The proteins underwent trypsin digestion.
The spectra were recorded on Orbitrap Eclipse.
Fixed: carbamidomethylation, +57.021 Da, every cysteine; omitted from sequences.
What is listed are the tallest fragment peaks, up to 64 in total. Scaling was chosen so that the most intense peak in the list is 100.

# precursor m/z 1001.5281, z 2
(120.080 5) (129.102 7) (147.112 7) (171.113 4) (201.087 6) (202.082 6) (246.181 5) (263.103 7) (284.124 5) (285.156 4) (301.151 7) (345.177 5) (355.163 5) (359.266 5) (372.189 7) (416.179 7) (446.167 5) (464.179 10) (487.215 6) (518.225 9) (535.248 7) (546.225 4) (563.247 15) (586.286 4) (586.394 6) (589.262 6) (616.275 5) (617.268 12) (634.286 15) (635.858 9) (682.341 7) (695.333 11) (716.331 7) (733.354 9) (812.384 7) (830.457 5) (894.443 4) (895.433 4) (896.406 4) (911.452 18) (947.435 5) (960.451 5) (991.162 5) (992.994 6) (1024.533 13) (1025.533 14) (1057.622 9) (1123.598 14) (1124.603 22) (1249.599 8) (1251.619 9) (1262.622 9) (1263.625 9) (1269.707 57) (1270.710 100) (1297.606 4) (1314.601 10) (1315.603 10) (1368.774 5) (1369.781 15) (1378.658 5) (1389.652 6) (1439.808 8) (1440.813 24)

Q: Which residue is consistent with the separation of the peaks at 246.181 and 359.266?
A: gap=113.085; residue=leucine or isoleucine (L/I); residue mass=113.084

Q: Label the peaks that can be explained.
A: 147.112 y1 +K, 246.181 y2 +V, 359.266 y3 +L, 586.394 y5 +QV, 830.457 y7 +ED, 1057.622 y9 +VK, 1269.707 y11 +PD, 1368.774 y12 +V, 1439.808 y13 +A, 263.103 b2 +FD, 464.179 b4 +SN, 563.247 b5 +V, 634.286 b6 +A, 733.354 b7 +V, 129.102 y1-H2O, 446.167 b4-H2O, 546.225 b5-NH3, 616.275 b6-H2O, 716.331 b7-NH3, 812.384 b8-H2O, 535.248 a5, 285.156 internal NVA, 301.151 internal SNV, 372.189 internal SNVA, 416.179 internal DSNV, 120.080 imm. F

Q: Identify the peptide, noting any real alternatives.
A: FDSNVAVPDVKEDQVLVK
P(correct): 99%

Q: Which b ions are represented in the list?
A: b2, b4, b5, b6 and b7.